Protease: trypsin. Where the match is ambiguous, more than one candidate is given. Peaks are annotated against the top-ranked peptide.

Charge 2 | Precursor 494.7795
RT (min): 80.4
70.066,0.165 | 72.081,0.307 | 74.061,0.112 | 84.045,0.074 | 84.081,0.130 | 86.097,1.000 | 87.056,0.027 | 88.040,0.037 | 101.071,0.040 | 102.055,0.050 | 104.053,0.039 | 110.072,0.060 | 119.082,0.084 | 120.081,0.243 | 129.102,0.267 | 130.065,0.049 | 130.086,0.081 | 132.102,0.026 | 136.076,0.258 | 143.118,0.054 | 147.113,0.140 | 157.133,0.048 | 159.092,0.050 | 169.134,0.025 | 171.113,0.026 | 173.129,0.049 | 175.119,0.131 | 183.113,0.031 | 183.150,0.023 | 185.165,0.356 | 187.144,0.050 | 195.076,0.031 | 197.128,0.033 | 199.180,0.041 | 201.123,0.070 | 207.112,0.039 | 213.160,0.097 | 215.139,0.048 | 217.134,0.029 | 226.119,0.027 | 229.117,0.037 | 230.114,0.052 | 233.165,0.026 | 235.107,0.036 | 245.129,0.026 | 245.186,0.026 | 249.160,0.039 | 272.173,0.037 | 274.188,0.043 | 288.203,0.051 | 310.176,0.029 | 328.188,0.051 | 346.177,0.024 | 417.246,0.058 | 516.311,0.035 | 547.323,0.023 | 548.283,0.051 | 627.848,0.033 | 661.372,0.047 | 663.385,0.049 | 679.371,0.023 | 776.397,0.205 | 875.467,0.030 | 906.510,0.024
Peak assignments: imm V (72.081), imm E-H2O (84.045), imm L/I (86.097), imm D (88.040), imm E (102.055), imm M (104.053), y1 (175.119), a2 (185.165), internal DL-CO (201.123), b2 (213.160), internal DL (229.117), b3-H2O (310.176), b3 (328.188), y3 (417.246), y4 (548.283), y5 (661.372), y6 (776.397), y7 (875.467)
Best match: LVDLMIER
How sure: confident
Other contenders: -
PTMs: none | Chemical formula: C43H77N11O13S | Share of listed intensity explained: 49% | Observed mass: 987.544 Da | Order taken from the database: I6-E7